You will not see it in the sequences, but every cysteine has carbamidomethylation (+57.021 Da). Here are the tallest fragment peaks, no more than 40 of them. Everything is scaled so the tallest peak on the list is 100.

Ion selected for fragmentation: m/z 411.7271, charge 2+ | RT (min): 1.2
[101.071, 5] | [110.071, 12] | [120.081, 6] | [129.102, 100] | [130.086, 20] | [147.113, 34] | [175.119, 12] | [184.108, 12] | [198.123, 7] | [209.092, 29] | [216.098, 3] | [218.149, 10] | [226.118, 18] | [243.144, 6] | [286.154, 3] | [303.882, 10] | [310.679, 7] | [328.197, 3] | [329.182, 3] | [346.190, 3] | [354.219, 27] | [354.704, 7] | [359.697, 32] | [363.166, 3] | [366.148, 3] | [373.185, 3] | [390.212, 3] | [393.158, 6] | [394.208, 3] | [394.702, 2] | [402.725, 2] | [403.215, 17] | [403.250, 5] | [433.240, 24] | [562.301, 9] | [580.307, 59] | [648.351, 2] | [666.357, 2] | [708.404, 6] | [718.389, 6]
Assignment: NKFSQAK 99%
Modifications: none
Chemical formula: C36H59N11O11
Calculated monoisotopic mass: 821.4396 Da
Error: +0.1 ppm
Bonds covered: 5 of 6
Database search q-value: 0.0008
From protein: PSME3-interacting protein (PSME3IP1, Q9GZU8)
Location: 145-151
Measured neutral mass: 821.440 Da
Interpreted peaks: imm(Q) at 101.071; imm(F) at 120.081; y1-H2O at 129.102; y1-NH3 at 130.086; y1 at 147.113; internal-SQ at 216.098; y2 at 218.149; b2-NH3 at 226.118; b2 at 243.144; y3-H2O at 328.197; y3-NH3 at 329.182; y6-NH3(2+) at 346.190; y6(2+) at 354.704; internal-FSQ at 363.166; b3-NH3 at 373.185; b3 at 390.212; p-H2O(2+) at 402.725; p-NH3(2+) at 403.215; y4 at 433.240; y5-H2O at 562.301; y5 at 580.307; y6 at 708.404

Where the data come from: The sample analysed here came from Homo sapiens. The proteins underwent trypsin digestion. Instrument: Q Exactive (fragmentation by HCD).